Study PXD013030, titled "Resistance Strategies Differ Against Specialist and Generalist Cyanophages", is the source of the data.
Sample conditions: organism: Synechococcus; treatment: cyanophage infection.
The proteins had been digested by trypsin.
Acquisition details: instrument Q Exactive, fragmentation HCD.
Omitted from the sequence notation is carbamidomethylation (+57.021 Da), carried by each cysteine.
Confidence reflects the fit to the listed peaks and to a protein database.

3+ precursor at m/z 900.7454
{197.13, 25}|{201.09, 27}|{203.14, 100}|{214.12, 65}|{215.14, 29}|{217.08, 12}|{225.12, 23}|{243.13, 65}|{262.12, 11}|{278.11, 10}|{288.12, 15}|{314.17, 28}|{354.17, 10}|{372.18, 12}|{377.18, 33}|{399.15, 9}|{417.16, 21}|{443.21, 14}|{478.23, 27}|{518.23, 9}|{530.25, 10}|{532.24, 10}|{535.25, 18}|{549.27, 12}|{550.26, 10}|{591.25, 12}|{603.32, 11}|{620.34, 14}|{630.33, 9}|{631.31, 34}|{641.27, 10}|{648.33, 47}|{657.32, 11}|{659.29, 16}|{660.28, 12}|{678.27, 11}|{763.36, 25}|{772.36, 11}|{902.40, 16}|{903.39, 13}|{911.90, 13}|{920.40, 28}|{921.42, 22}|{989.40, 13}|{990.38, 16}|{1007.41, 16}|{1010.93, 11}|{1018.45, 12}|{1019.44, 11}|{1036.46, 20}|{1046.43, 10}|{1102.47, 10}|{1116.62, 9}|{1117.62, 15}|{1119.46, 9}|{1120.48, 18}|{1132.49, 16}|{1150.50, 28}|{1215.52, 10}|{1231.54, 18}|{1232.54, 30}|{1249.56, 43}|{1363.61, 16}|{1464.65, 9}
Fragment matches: 203.14 (y2), 214.12 (b2), 377.18 (b3), 478.23 (b4), 535.25 (b5), 648.33 (b6), 763.36 (b7), 921.42 (b9), 1036.46 (b10), 1150.50 (b12), 1249.56 (b13), 1363.61 (b14), 1464.65 (b15), 314.17 (y3-H2O), 518.23 (b5-NH3), 630.33 (b6-H2O), 631.31 (b6-NH3), 1018.45 (b10-H2O), 1019.44 (b10-NH3), 1132.49 (b12-H2O), 1232.54 (b13-NH3), 620.34 (a6), 201.09 (internal EA), 215.14 (internal EL-CO), 217.08 (internal TD), 225.12 (internal EL-H2O), 243.13 (internal EL), 262.12 (internal NF), 278.11 (internal NY), 288.12 (internal SEA), 417.16 (internal SEAE), 443.21 (internal EAEL)
Suggested sequence: VNYTGIDGTDGGVNTNNFSEAELELA (prob. 0.98)
PTMs: none; Formula: C114H174N30O46; Theoretical neutral mass: 2699.2198 Da; Precursor mass error: -2.0 ppm; Explained intensity: 67%; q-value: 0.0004; Neutral mass: 2699.214 Da; Order not fixed by the main ion series: V1-N2, G8-T9, N16-E24, L25-A26